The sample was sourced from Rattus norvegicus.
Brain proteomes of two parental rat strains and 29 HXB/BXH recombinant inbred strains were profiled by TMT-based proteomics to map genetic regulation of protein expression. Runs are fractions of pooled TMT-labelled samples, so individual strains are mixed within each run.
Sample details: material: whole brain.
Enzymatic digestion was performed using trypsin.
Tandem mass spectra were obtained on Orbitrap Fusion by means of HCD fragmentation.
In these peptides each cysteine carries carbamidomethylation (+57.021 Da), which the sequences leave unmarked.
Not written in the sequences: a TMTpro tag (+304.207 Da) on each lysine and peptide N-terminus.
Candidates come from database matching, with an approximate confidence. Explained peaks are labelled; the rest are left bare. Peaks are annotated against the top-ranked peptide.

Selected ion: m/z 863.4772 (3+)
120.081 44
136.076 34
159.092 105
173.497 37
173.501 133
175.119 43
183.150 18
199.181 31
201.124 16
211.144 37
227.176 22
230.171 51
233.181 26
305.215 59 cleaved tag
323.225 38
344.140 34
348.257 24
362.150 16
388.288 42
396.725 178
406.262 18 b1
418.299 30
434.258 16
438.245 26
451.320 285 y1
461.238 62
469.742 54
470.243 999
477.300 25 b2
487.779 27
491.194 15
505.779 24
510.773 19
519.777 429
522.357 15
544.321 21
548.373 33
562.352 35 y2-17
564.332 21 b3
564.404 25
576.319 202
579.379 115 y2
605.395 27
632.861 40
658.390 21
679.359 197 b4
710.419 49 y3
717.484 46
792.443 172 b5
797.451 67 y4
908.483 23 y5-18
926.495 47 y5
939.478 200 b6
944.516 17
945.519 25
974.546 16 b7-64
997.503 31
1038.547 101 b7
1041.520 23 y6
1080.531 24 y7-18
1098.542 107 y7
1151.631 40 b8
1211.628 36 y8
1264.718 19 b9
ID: TASDLM[Oxidation]VLLLLGDESMQK
Assignment confidence: 99%
Modifications: oxidation on M6
Error: -0.0 ppm
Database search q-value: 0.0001
Species: Rattus norvegicus